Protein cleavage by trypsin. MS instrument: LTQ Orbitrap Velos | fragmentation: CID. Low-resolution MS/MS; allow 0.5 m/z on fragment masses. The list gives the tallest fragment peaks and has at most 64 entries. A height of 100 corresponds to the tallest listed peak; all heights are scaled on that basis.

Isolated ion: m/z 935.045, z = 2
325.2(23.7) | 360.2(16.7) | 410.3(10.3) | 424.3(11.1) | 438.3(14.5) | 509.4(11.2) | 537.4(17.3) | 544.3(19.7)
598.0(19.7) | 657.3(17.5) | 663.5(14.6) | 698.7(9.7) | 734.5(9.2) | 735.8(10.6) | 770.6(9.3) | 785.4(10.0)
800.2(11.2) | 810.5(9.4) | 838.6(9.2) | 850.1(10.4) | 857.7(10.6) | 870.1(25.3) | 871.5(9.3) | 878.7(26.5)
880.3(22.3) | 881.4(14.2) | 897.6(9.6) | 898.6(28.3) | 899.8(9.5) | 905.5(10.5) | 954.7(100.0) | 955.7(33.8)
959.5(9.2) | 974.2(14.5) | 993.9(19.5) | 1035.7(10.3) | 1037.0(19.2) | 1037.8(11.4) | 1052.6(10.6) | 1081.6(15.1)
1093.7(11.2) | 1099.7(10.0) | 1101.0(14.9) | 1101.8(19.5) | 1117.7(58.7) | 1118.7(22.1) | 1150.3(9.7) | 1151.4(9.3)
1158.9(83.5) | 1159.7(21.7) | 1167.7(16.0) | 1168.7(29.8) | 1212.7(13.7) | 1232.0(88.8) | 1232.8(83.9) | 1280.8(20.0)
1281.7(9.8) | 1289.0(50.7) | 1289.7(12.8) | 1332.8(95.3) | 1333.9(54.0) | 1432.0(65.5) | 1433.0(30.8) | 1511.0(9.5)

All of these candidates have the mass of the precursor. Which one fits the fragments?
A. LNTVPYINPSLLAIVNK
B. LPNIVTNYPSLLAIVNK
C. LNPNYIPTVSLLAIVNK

Result: B, LPNIVTNYPSLLAIVNK. Matched b and y ions stand at 9 for A, 16 for B and 9 for C.

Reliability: 99%
Peak annotations:
y9: 954.7
y12: 1332.8
y11: 1232.0
y11 13C: 1232.8
y13: 1432.0
y10: 1117.7
y12 13C: 1333.9
y9 13C: 955.7
y13 13C: 1433.0
b8-NH3: 898.6
y16^2: 878.7
b3: 325.2
y10 13C: 1118.7
y5: 544.3
b5: 537.4
y3: 360.2
b10-H2O: 1081.6
b4: 438.3
b11: 1212.7
a5: 509.4
y8: 857.7
a4: 410.3
b10: 1099.7
b8-H2O: 897.6
b8-NH3 13C: 899.8
y7: 770.6
b7-H2O: 734.5